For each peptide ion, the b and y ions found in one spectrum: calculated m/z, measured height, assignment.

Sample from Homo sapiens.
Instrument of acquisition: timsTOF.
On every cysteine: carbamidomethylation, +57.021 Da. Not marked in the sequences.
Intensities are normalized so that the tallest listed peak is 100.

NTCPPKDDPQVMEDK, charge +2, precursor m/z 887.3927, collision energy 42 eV
376.129 95 b3
473.181 100 b4
522.223 66 y4
621.291 42 y5
813.356 62 b7
846.403 26 y7
928.383 71 b8
1153.494 22 b10
1383.603 31 b12
1398.657 45 y12

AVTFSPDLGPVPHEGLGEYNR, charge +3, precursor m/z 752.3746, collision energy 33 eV
272.160 66 b3
419.229 67 b4
506.261 34 b5
586.278 63 y10(2+)
638.289 55 y5
684.339 39 y12(2+)
712.849 85 y13(2+)
718.341 92 b7
751.373 80 y6
769.392 34 y14(2+)
831.425 46 b8
875.431 68 y16(2+)
918.947 100 y17(2+)
937.437 13 y8
992.482 32 y18(2+)
1043.005 46 y19(2+)
1171.549 6 y10

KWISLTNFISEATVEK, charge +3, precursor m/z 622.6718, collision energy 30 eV
476.271 33 y4
495.774 74 b8(2+)
512.271 53 y9(2+)
515.298 37 b4
547.309 94 y5
628.382 56 b5
676.351 69 y6
676.359 40 y12(2+)
729.429 60 b6
763.383 100 y7
843.472 51 b7
876.467 45 y8
990.541 31 b8
1023.536 35 y9

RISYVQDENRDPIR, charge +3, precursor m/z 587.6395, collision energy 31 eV
357.224 14 b3
385.256 91 y3
450.238 40 y7(2+)
520.288 40 b4
553.267 37 b9(2+)
619.356 56 b5
631.318 65 b10(2+)
688.831 45 b11(2+)
702.847 35 y11(2+)
746.363 60 y12(2+)
770.427 33 y6
802.905 100 y13(2+)
862.442 46 b7
991.484 39 b8
1014.496 47 y8